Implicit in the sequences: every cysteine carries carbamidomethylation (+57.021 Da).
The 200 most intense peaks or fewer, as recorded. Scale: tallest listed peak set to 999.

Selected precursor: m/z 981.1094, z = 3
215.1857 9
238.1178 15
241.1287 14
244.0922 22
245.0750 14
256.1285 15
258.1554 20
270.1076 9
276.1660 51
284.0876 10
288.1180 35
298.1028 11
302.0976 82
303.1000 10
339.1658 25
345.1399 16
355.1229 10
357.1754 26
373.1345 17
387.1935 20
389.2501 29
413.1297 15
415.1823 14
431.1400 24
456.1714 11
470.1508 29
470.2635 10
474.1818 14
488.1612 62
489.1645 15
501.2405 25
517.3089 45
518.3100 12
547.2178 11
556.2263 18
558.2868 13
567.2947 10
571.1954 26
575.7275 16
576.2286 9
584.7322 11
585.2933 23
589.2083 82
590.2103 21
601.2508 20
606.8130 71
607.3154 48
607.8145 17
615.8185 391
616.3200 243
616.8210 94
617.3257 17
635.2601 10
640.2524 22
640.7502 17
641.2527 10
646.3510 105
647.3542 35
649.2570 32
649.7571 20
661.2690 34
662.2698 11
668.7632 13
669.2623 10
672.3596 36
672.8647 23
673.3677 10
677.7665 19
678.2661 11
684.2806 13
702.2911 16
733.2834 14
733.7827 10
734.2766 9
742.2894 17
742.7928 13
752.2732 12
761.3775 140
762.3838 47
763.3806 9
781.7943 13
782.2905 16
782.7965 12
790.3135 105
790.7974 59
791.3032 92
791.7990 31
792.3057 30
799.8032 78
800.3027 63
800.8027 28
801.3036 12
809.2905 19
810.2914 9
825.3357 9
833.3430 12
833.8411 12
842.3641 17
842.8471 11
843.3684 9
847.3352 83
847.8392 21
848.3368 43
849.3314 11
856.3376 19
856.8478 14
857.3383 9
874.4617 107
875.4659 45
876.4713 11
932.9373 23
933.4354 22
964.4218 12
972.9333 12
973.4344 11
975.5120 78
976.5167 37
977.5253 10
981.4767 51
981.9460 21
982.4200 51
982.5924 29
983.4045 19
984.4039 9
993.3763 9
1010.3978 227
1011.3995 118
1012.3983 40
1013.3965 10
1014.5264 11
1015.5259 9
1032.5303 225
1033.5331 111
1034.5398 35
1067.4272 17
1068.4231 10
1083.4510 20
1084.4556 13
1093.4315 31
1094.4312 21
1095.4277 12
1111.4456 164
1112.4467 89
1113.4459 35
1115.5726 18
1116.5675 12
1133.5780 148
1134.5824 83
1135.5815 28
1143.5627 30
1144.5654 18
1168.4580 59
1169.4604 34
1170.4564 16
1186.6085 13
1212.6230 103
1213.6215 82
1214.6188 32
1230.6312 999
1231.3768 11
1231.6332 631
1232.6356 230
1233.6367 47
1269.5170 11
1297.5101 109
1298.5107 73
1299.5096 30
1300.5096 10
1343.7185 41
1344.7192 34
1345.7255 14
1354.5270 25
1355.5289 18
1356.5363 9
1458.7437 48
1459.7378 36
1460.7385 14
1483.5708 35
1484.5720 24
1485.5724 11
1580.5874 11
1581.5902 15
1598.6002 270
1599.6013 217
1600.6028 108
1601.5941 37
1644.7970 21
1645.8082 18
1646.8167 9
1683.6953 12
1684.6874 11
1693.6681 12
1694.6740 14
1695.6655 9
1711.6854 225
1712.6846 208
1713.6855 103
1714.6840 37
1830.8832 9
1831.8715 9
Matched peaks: 276.1660 (y2), 389.2501 (y3), 517.3089 (y4), 646.3510 (y5), 761.3775 (y6), 874.4617 (y7), 975.5120 (y8), 1032.5303 (y9), 1133.5780 (y10), 567.2947 (y10^2), 1230.6312 (y11), 615.8185 (y11^2), 1343.7185 (y12), 672.3596 (y12^2), 1458.7437 (y13), 1644.7970 (y15), 1830.8832 (y17), 258.1554 (b2), 387.1935 (b3), 501.2405 (b4), 661.2690 (b5), 790.3135 (b6), 847.3352 (b7), 1010.3978 (b8), 1111.4456 (b9), 556.2263 (b9^2), 1168.4580 (b10), 584.7322 (b10^2), 1297.5101 (b11), 649.2570 (b11^2), 1354.5270 (b12), 677.7665 (b12^2), 1483.5708 (b13), 742.2894 (b13^2), 1598.6002 (b14), 799.8032 (b14^2), 1711.6854 (b15), 856.3376 (b15^2), 1014.5264 (y9-18), 1115.5726 (y10-18), 558.2868 (y10-18^2), 1212.6230 (y11-18), 606.8130 (y11-18^2), 241.1287 (b2-17), 993.3763 (b8-17), 1093.4315 (b9-18), 547.2178 (b9-18^2), 575.7275 (b10-18^2), 640.2524 (b11-18^2), 668.7632 (b12-18^2), 733.2834 (b13-18^2), 1580.5874 (b14-18), 790.7974 (b14-18^2), 1693.6681 (b15-18), 1083.4510 (a9), 1269.5170 (a11), 1683.6953 (a15), 238.1178 (int PTG-18), 244.0922 (int EN), 245.0750 (int ED), 256.1285 (int PTG), 270.1076 (int TGE-18), 284.0876 (int GED-18), 288.1180 (int TGE), 302.0976 (int GED), 345.1399 (int TGEG), 355.1229 (int DEQ-18), 357.1754 (int PTGT), 373.1345 (int DEQ), 415.1823 (int GEDL), 431.1400 (int EGED), 470.2635 (int PTGTL), 303.1000 (int GED+i), 518.3100 (y4+i), 576.2286 (b10-18^2+i), 607.3154 (y11-18^2+i), 607.8145 (y11-18^2+2i), 616.3200 (y11^2+i), 616.8210 (y11^2+2i), 617.3257 (y11^2+3i), 640.7502 (b11-18^2+i), 641.2527 (b11-18^2+2i), 647.3542 (y5+i), 649.7571 (b11^2+i), 662.2698 (b5+i), 669.2623 (b12-18^2+i), 672.8647 (y12^2+i), 673.3677 (y12^2+2i), 678.2661 (b12^2+i), 733.7827 (b13-18^2+i), 742.7928 (b13^2+i), 762.3838 (y6+i), 763.3806 (y6+2i), 791.3032 (b14-18^2+i), 791.7990 (b14-18^2+2i), 792.3057 (b14-18^2+3i), 800.3027 (b14^2+i), 800.8027 (b14^2+2i), 801.3036 (b14^2+3i), 848.3368 (b7+i), 875.4659 (y7+i), 876.4713 (y7+2i), 976.5167 (y8+i), 977.5253 (y8+2i), 1011.3995 (b8+i), 1012.3983 (b8+2i), 1013.3965 (b8+3i), 1015.5259 (y9-18+i), 1033.5331 (y9+i), 1034.5398 (y9+2i), 1084.4556 (a9+i), 1094.4312 (b9-18+i), 1095.4277 (b9-18+2i), 1112.4467 (b9+i), 1113.4459 (b9+2i), 1116.5675 (y10-18+i), 1134.5824 (y10+i), 1135.5815 (y10+2i), 1169.4604 (b10+i), 1170.4564 (b10+2i), 1213.6215 (y11-18+i), 1214.6188 (y11-18+2i), 1231.6332 (y11+i), 1232.6356 (y11+2i), 1233.6367 (y11+3i), 1298.5107 (b11+i), 1299.5096 (b11+2i), 1300.5096 (b11+3i), 1344.7192 (y12+i), 1345.7255 (y12+2i), 1355.5289 (b12+i), 1356.5363 (b12+2i), 1459.7378 (y13+i), 1460.7385 (y13+2i), 1484.5720 (b13+i), 1485.5724 (b13+2i), 1581.5902 (b14-18+i), 1599.6013 (b14+i), 1600.6028 (b14+2i), 1601.5941 (b14+3i), 1645.8082 (y15+i), 1646.8167 (y15+2i), 1684.6874 (a15+i), 1694.6740 (b15-18+i), 1695.6655 (b15-18+2i), 1712.6846 (b15+i), 1713.6855 (b15+2i), 1714.6840 (b15+3i), 1831.8715 (y17+i)
Candidate: TRENCEGYTGEGEDLPTGTLDEQITR
Est. probability: 99%
Other possibilities: none close
Modifications: only the fixed ones; Chemical formula: C119H189N35O50S; Calculated monoisotopic mass: 2940.3043 Da; Matched intensity: 90%; Bond coverage: 23 of 25; Protein match: Uncharacterized protein (Esi_0103_0021, D8LCE7); Protein's organism: Ectocarpus siliculosus

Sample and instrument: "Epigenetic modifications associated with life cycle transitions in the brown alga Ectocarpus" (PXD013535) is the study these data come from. Sampled organism(s): Ectocarpus siliculosus. Conditions of this sample: strain: Ec32; material: histones from isolated nuclei; extract: acid-extracted histones, SDS-PAGE gel band, protease digest. Protein digestion was performed with trypsin. Instrument: Q Exactive HF-X, HCD.